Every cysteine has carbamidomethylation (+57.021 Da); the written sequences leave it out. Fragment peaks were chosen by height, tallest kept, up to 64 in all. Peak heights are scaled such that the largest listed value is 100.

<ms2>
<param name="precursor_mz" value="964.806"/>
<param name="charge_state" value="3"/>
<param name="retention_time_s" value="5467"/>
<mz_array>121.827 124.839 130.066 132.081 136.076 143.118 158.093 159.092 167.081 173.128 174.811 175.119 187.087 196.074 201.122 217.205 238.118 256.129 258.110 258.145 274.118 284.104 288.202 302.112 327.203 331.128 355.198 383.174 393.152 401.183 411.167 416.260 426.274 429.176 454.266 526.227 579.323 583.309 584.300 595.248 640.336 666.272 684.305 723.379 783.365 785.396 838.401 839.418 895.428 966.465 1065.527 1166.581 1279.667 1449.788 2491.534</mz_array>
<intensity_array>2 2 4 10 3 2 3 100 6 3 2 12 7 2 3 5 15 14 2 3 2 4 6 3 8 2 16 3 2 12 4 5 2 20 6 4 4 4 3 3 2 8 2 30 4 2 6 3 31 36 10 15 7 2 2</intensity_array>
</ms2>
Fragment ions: {"175.119": "y1 +R", "288.202": "y2 +L", "416.260": "y3 +Q", "579.323": "y4 +Y", "723.379": "y6 +GS", "838.401": "y7 +D", "895.428": "y8 +G", "966.465": "y9 +A", "1065.527": "y10 +V", "1166.581": "y11 +T", "1279.667": "y12 +L", "640.336": "y12^2", "1449.788": "y14 +GL", "429.176": "b3 +[Formyl]-VDW", "526.227": "b4 +P", "684.305": "b6 +SA", "783.365": "b7 +V", "158.093": "y1-17", "411.167": "b3-18", "595.248": "b5-18", "401.183": "a3", "173.128": "internal TV-28", "201.122": "internal TV", "238.118": "internal PSA-18", "256.129": "internal PSA", "258.145": "internal SAV", "274.118": "internal DW-28", "302.112": "internal DW", "355.198": "internal PSAV", "454.266": "internal PSAVV", "583.309": "internal PSAVVE", "136.076": "Y immonium", "159.092": "W immonium"}
Call: [Formyl]-VDWPSAVVEGGSSGSGLLTVAGDGSYQLR
Posterior probability: 0.80
Other candidates: other (0.20)

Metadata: The enzyme used for digestion was trypsin. Analysis was carried out on Q Exactive HF.